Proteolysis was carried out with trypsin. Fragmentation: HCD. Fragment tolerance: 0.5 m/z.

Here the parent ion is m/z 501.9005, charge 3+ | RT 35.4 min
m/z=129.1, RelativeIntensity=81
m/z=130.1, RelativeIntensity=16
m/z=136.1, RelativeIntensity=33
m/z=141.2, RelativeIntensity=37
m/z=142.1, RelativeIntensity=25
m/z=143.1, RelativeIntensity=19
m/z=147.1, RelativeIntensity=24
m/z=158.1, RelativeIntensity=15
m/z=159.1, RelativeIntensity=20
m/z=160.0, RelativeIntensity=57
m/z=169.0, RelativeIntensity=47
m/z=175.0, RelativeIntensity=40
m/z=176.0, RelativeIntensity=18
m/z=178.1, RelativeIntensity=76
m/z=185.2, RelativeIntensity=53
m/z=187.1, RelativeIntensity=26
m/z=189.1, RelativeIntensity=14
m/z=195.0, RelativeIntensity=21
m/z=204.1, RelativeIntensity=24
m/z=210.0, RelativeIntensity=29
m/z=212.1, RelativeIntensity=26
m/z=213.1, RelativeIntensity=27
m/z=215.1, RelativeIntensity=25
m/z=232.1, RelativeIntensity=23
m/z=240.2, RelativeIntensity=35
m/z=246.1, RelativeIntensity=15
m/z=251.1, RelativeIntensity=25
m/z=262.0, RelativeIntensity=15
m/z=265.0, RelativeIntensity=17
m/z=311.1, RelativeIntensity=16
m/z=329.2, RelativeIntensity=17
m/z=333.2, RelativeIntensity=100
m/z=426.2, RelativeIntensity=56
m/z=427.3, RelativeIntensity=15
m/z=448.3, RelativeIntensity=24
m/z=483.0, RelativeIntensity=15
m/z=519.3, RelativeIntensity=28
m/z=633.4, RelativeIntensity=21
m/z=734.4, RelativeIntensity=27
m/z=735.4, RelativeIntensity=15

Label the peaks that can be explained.
333.2 y3; 129.1 b2; 175.0 y1; 519.3 y5; 734.4 y7; 204.1 a3; 448.3 y4; 232.1 b3; 633.4 y6; 329.2 b4; 311.1 b4-H2O; 735.4 y7 M+1

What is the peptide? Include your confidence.
GACPAAADLTNADGTR
Probability: 99%

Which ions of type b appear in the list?
b2, b3 and b4.